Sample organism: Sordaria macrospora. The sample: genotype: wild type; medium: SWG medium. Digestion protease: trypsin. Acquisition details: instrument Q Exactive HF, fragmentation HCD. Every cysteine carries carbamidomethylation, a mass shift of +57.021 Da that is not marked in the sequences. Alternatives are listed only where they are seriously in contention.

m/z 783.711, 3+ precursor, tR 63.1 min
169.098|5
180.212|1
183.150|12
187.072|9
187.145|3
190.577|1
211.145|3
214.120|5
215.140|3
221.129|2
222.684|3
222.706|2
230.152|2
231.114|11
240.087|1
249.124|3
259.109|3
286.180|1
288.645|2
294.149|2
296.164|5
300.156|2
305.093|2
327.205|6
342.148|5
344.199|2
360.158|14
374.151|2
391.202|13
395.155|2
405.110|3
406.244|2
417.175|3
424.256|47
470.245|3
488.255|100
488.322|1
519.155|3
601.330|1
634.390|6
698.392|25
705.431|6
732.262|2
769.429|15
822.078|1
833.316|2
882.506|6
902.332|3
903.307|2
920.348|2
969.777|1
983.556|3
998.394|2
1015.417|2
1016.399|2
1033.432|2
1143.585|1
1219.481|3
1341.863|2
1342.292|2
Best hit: VNCEDNTSLGEFTLAPIPPM[+15.9949]K
Confidence in the match: very high
Other contenders: none close
PTMs: oxidation on M20
Formula: C101H161N25O35S2
Calculated monoisotopic mass: 2348.1028 Da
Cleavages seen: 15 of 20
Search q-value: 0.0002
Protein's organism: Sordaria macrospora
Neutral mass: 2348.111 Da
Peak assignments:
169.098|5 = int AP
180.212|1 = none
183.150|12 = int PI-28
187.072|9 = int GE
187.145|3 = int TL-28
190.577|1 = none
211.145|3 = int PI
214.120|5 = b2
215.140|3 = int TL
221.129|2 = int FT-28
222.684|3 = none
222.706|2 = none
230.152|2 = y2-64
231.114|11 = int FT-18
240.087|1 = none
249.124|3 = int FT
259.109|3 = none
286.180|1 = none
288.645|2 = none
294.149|2 = y2
296.164|5 = none
300.156|2 = int LGE
305.093|2 = none
327.205|6 = y3-64
342.148|5 = int PPM[+15.9949]
344.199|2 = none
360.158|14 = none
374.151|2 = b3
391.202|13 = y3
395.155|2 = none
405.110|3 = int CED
406.244|2 = none
417.175|3 = none
424.256|47 = y4-64
470.245|3 = y4-18
488.255|100 = y4
488.322|1 = none
519.155|3 = int NCED
601.330|1 = y5
634.390|6 = y6-64
698.392|25 = y6
705.431|6 = y7-64
732.262|2 = b6
769.429|15 = y7
822.078|1 = none
833.316|2 = b7
882.506|6 = y8
902.332|3 = b8-18
903.307|2 = b8-17
920.348|2 = b8
969.777|1 = none
983.556|3 = y9
998.394|2 = none
1015.417|2 = b9-18
1016.399|2 = b9-17
1033.432|2 = b9
1143.585|1 = none
1219.481|3 = b11
1341.863|2 = none
1342.292|2 = none